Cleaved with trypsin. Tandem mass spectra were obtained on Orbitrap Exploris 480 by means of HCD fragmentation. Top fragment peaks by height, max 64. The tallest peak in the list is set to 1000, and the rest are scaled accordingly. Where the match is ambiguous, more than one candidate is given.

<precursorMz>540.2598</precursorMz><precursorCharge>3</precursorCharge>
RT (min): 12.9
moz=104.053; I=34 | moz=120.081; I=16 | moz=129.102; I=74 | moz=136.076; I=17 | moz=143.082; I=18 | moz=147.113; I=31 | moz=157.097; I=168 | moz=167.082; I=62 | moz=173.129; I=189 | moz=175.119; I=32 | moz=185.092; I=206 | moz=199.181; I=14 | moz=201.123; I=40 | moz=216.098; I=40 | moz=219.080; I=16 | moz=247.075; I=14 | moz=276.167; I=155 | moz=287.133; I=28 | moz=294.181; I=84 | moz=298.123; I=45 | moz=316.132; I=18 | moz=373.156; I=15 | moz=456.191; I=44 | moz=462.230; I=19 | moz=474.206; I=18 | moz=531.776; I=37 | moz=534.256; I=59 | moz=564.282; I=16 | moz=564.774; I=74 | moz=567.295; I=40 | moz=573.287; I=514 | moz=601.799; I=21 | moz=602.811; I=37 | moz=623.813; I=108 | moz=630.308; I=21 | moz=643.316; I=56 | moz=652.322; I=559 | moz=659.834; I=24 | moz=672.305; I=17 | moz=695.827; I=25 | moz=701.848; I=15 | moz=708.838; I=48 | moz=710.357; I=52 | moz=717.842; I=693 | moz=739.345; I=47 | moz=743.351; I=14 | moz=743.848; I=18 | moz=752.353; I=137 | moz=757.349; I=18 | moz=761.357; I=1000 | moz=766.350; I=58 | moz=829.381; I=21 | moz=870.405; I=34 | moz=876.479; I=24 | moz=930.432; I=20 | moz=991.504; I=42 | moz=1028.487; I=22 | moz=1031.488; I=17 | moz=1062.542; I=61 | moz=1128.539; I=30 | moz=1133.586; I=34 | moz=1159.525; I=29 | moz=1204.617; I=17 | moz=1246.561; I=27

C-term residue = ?
R (arginine).

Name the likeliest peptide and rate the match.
{"PSMGTPTTGGNRGETR": 0.99}

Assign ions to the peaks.
104.053  immonium M
157.097  a2
167.082  b2-H2O
175.119  y1
185.092  b2
216.098  internal-TGG
219.080  internal-SM
276.167  y2
298.123  b3-H2O
316.132  b3
373.156  b4
456.191  b5-H2O
462.230  y4
474.206  b5
534.256  precursor-H2O 3+
564.282  y11-H2O 2+
564.774  y11-NH3 2+
573.287  y11 2+
623.813  y12 2+
643.316  y13-H2O 2+
652.322  y13 2+
672.305  b7
708.838  y14-H2O 2+
717.842  y14 2+
752.353  y15-H2O 2+
761.357  y15 2+
930.432  y9-NH3
1031.488  y10-NH3
1128.539  y11-NH3

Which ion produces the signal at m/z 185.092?
The ion observed at m/z 185.092 is b2. It represents the first 2 residues (PS), charge 1+.

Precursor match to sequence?
The expected m/z is 540.2582, making the error +2.9 ppm.

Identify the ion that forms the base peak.
m/z 761.357 is y15 2+: the last 15 residues (SMGTPTTGGNRGETR), charge 2+.